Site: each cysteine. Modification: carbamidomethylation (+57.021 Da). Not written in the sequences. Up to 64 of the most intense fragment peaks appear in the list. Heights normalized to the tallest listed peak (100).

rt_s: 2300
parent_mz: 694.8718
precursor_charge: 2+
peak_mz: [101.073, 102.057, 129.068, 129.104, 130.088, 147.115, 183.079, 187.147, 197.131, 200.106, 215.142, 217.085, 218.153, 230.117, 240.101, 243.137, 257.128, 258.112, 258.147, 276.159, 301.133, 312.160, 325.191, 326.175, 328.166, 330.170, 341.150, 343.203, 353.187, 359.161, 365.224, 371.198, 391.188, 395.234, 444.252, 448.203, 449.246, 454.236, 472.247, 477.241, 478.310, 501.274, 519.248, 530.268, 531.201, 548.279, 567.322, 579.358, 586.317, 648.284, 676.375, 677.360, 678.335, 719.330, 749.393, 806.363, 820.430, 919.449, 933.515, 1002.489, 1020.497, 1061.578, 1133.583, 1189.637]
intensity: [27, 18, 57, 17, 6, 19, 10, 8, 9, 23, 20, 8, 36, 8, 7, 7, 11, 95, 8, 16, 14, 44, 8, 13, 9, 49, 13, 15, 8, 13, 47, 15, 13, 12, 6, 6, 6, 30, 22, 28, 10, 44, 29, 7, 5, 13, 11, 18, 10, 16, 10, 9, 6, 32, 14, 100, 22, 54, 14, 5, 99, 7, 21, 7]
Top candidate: AQQQLATFPQEK
Probability correct: 99%
PTMs: none
Chemical formula: C61H97N17O20
Mass error: +14.0 ppm
Backbone bonds with an ion: 8 of 11
Measured neutral mass: 1387.729 Da
Order taken from the database: A1-Q2, T7-F8, P9-Q10
Fragment ions: 147.115 (y1), 276.159 (y2), 501.274 (y4), 749.393 (y6), 820.430 (y7), 933.515 (y8), 1061.578 (y9), 1189.637 (y10), 200.106 (b2), 328.166 (b3), 129.104 (y1-H2O), 130.088 (y1-NH3), 258.147 (y2-H2O), 586.317 (y10-H2O++), 183.079 (b2-NH3), 101.073 (immonium Q), 102.057 (immonium E)
Likely interfering peptide: GAEITISAEGADEK [z=2] - 129.068 (b2), 258.112 (b3), 371.198 (b4), 391.188 (y3), 472.247 (b5), 519.248 (y5), 719.330 (y7), 806.363 (y8), 919.449 (y9), 1020.497 (y10), 1133.583 (y11)

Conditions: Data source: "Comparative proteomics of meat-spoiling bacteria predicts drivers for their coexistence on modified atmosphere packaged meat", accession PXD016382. Protease for the digest: trypsin. How were the spectra acquired? On Q Exactive HF-X, using HCD.